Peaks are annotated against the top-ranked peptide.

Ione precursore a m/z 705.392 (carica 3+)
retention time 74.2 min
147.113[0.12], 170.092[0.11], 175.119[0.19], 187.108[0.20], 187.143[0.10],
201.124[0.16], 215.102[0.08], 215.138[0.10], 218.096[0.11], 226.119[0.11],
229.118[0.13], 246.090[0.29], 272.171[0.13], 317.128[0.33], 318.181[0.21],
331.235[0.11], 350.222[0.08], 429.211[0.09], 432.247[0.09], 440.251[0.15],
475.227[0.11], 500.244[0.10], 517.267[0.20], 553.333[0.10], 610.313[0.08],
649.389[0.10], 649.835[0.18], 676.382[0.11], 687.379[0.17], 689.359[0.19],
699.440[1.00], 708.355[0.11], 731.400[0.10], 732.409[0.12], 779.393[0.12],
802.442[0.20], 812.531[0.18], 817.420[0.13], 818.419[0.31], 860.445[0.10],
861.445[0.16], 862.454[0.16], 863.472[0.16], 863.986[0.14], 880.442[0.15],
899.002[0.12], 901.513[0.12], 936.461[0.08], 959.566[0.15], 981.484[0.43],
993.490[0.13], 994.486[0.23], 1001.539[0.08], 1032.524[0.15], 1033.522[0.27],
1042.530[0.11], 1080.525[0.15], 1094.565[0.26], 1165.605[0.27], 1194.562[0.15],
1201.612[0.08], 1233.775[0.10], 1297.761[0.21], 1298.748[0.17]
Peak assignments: 147.113 [y1], 318.181 [b3], 331.235 [y3], 350.222 [y7(2+)], 429.211 [int. GNKE], 440.251 [int. PSAIA], 553.333 [int. PSAIAI], 649.389 [y12(2+)], 699.440 [y7], 812.531 [y8], 817.420 [b8], 863.472 [y16(2+)], 899.002 [y17(2+)], 959.566 [y9], 1042.530 [b10], 1297.761 [y12]
First choice: LGFAGNKEPQLM(+15.99)IPSAIAIK
Confidence: 90%
Formula: C96H160N24O27S
Calculated mass: 2113.1605 Da
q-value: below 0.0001
From protein: Actin-related protein 3 (100124233, A0A7M7HC94)
Observed mass: 2113.154 Da

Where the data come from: The sample was sourced from Nasonia vitripennis. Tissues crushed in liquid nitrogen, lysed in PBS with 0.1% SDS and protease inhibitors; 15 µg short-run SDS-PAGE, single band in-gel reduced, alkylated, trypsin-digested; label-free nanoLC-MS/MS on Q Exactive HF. The enzyme used for digestion was trypsin. Which instrument? Q Exactive HF.